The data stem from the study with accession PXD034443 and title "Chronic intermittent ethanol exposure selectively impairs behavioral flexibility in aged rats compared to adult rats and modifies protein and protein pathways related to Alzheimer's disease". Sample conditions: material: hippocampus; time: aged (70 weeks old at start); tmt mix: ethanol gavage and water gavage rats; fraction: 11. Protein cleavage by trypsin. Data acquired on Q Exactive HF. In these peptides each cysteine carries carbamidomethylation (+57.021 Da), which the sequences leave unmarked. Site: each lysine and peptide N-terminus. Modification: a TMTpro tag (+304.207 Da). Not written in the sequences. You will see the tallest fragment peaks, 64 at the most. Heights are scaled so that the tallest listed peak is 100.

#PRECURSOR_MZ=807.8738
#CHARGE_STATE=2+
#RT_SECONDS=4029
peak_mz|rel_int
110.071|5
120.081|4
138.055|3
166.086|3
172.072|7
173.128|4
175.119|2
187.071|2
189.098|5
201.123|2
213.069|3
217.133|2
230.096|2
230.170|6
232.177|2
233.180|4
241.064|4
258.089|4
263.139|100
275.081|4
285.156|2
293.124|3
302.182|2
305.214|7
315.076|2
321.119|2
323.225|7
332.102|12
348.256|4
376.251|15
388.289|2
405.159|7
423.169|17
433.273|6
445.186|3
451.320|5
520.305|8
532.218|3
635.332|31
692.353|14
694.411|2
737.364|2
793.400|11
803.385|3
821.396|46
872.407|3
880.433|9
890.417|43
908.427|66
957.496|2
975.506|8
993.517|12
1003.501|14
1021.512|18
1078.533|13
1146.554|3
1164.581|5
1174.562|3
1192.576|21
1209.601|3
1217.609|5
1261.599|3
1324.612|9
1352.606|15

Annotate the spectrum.
120.081: imm F; 166.086: y1; 172.072: internal GN; 173.128: internal SI-CO; 187.071: internal GE; 201.123: internal SI; 230.096: internal CP-CO; 258.089: internal CP; 263.139: y2; 275.081: internal NC; 285.156: internal IGN; 305.214: intact tag; 332.102: internal GNC; 348.256: a1; 376.251: b1; 405.159: y3-H2O; 423.169: y3; 433.273: b2; 445.186: internal IGNC; 520.305: b3; 635.332: b4; 692.353: b5; 793.400: a6; 803.385: b6-H2O; 821.396: b6; 880.433: a7; 890.417: b7-H2O; 908.427: b7; 993.517: a8; 1003.501: b8-H2O; 1021.512: b8; 1078.533: b9; 1164.581: a10; 1174.562: b10-H2O; 1192.576: b10; 1324.612: a11; 1352.606: b11

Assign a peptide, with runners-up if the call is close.
1. AGSDGESIGNCPF, secure, 99%

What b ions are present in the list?
b1, b2, b3, b4, b5, b6, b7, b8, b9, b10 and b11.